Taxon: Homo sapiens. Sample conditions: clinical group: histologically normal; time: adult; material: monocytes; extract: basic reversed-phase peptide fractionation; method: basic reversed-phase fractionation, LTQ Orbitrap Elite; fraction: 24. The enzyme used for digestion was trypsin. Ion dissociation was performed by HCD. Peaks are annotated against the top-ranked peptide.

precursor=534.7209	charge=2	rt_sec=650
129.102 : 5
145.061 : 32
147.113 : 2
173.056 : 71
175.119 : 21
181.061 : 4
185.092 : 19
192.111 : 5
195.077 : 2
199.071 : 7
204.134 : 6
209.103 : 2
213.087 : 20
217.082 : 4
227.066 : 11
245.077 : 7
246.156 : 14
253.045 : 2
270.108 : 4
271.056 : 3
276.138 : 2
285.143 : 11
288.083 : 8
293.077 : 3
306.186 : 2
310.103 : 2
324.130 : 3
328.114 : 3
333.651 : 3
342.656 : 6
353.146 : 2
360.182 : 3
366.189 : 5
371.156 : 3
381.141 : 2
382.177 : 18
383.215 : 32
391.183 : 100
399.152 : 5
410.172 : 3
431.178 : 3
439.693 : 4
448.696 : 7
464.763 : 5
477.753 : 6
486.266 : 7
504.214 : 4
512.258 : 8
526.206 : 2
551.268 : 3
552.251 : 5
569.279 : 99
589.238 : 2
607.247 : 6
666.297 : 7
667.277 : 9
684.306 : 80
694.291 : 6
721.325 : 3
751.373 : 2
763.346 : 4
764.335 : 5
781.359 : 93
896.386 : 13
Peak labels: 175.119 is y1 +R, 246.156 is y2 +A, 383.215 is y3 +H, 512.258 is y4 +E, 569.279 is y5 +G, 285.143 is y5^2, 684.306 is y6 +D, 342.656 is y6^2, 781.359 is y7 +P, 391.183 is y7^2, 896.386 is y8 +D, 448.696 is y8^2, 173.056 is b1 +(+43.01)-E, 288.083 is b2 +D, 366.189 is y3-NH3, 551.268 is y5-H2O, 552.251 is y5-NH3, 276.138 is y5-H2O^2, 666.297 is y6-H2O, 667.277 is y6-NH3, 333.651 is y6-H2O^2, 763.346 is y7-H2O, 764.335 is y7-NH3, 382.177 is y7-H2O^2, 439.693 is y8-H2O^2, 145.061 is a1, 526.206 is precursor-NH3^2, 185.092 is DP-CO internal, 209.103 is HA internal, 213.087 is DP internal, 270.108 is PDG internal, 324.130 is GEH internal, 328.114 is DPD internal, 399.152 is PDGE internal, 607.247 is PDGEHA internal
Putative IDs:
* (+43.01)-EDPDGEHAR [0.99]
Elemental formula: C41H61N15O19; Theoretical neutral mass: 1067.4268 Da; Matched intensity: 86%; Cleavages seen: 8 of 8; Protein match: Heterogeneous nuclear ribonucleoprotein M (HNRNPM, P52272); Protein positions: 146-154; Stretches of unproven order: none